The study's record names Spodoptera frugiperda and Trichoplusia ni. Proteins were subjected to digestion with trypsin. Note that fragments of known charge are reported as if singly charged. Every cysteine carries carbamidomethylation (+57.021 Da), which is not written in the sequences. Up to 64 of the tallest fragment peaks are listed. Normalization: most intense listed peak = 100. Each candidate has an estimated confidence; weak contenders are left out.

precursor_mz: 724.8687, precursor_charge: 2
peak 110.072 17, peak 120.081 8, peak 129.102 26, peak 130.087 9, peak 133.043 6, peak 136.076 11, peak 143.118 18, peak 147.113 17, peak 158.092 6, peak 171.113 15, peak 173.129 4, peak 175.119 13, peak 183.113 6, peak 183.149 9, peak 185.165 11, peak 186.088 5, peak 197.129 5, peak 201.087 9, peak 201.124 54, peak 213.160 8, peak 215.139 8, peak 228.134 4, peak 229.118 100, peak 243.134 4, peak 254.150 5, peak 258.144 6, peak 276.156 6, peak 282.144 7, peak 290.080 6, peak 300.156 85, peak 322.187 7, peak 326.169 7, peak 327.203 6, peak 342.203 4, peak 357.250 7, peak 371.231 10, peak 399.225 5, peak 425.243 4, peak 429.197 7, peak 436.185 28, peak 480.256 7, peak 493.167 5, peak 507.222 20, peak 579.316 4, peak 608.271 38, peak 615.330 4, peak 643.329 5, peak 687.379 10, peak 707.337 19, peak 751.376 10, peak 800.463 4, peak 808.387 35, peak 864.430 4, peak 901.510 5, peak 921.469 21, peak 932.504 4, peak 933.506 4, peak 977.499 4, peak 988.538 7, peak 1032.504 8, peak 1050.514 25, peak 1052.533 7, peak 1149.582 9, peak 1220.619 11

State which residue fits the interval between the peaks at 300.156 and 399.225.
Delta = 99.069; match: valine (V) (residue mass 99.068).

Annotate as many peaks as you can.
| m/z | ion |
|---|---|
| 147.11 | y1 |
| 276.16 | y2 |
| 436.19 | y3 |
| 507.22 | y4 |
| 608.27 | y5 |
| 707.34 | y6 |
| 808.39 | y7 |
| 921.47 | y8 |
| 1050.51 | y9 |
| 1149.58 | y10 |
| 1220.62 | y11 |
| 229.12 | b2 |
| 300.16 | b3 |
| 399.23 | b4 |
| 129.10 | y1-H2O |
| 130.09 | y1-NH3 |
| 258.14 | y2-H2O |
| 1032.50 | y9-H2O |
| 282.14 | b3-H2O |
| 201.12 | a2 |
| 371.23 | a4 |
| 143.12 | internal AV-CO |
| 171.11 | internal AV |
| 197.13 | internal LT-H2O |
| 201.09 | internal EA |
| 215.14 | internal LT |
| 243.13 | internal EL |
| 290.08 | internal CE |
| 342.20 | internal VEL |
| 429.20 | internal EAVE |
| 133.04 | imm(C(cam)) |

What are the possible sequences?
VEAVELTVTACEK [99%]

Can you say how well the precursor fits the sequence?
The calculated m/z comes out at 724.8687, for an error of 0.0 ppm.

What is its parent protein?
Dynein light chain (LOC118267058, A0A2H1WWU3, Spodoptera frugiperda), residues 33 to 45.

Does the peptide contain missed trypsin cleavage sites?
The peptide contains none.